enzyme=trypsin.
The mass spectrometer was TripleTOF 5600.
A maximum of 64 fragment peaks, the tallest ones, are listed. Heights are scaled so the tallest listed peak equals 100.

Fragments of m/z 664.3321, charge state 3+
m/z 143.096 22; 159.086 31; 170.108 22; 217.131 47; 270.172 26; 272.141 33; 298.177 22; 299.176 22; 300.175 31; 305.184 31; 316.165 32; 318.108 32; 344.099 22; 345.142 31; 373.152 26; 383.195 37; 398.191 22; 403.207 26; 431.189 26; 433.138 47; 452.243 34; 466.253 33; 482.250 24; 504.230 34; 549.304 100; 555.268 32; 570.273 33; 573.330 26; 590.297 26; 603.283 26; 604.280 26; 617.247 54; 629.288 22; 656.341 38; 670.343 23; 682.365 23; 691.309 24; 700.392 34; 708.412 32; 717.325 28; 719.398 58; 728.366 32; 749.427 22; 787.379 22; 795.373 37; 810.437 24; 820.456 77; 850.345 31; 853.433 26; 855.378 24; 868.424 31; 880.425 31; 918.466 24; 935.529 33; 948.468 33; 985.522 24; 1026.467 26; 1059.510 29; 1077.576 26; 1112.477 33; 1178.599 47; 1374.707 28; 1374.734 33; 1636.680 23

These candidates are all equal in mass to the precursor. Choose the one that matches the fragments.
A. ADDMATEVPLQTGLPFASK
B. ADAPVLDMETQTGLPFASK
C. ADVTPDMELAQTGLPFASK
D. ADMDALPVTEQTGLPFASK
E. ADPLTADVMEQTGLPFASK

Option: D; peptide: ADMDALPVTEQTGLPFASK.

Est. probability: 0.99
Labelled peaks: 298.177 [PVT internal]; 305.184 [y3]; 316.165 [PFA internal]; 318.108 [b3]; 433.138 [b4]; 452.243 [y4]; 466.253 [y9-17^2]; 549.304 [y5]; 719.398 [y7]; 795.373 [b8-18]; 820.456 [y8]; 1077.576 [y10]; 1178.599 [y11]; 1374.734 [y13]